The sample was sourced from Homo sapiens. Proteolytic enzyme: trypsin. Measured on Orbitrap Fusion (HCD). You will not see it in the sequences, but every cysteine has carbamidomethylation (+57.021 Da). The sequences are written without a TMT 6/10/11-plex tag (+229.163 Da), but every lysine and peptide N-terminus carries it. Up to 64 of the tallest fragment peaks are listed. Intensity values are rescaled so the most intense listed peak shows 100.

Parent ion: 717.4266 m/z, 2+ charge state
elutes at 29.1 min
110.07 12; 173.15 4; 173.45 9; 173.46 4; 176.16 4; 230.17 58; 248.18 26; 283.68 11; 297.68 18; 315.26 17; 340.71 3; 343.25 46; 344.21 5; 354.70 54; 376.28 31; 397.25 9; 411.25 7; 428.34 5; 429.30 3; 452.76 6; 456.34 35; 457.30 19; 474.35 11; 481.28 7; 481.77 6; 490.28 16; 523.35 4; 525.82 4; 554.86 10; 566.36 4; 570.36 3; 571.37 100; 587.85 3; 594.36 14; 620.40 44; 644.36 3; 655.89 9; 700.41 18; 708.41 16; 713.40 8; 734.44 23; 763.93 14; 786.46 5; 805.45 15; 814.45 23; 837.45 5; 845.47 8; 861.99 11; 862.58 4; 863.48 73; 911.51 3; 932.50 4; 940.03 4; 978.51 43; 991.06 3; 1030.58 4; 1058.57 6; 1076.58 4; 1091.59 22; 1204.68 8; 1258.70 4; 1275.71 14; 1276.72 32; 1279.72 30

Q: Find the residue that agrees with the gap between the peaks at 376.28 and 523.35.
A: Gap: 147.07 | Match: phenylalanine (F) | Residue mass: 147.07

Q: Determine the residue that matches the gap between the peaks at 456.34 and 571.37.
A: Measured gap 115.03 versus residue mass 115.03: a match to asparagine (N) with deamidation.

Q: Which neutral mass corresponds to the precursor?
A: 1432.839 Da, found by subtracting 1.00728 from the m/z and multiplying the difference by 2.

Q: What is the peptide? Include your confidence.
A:
- LLN[Deamidated]ENPFK (99%)

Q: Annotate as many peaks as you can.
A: 230.17 (intact tag); 315.26 (a1); 343.25 (b1); 376.28 (y1); 428.34 (a2); 456.34 (b2); 523.35 (y2); 571.37 (b3); 620.40 (y3); 700.41 (b4); 734.44 (y4); 786.46 (a5); 814.45 (b5); 845.47 (y5-H2O); 863.48 (y5); 911.51 (b6); 978.51 (y6); 1030.58 (a7); 1058.57 (b7); 1091.59 (y7)

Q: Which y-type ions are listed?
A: y1, y2, y3, y4, y5, y6 and y7.

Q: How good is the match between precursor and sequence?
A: From the calculated m/z, 717.4239, an error of +3.8 ppm follows.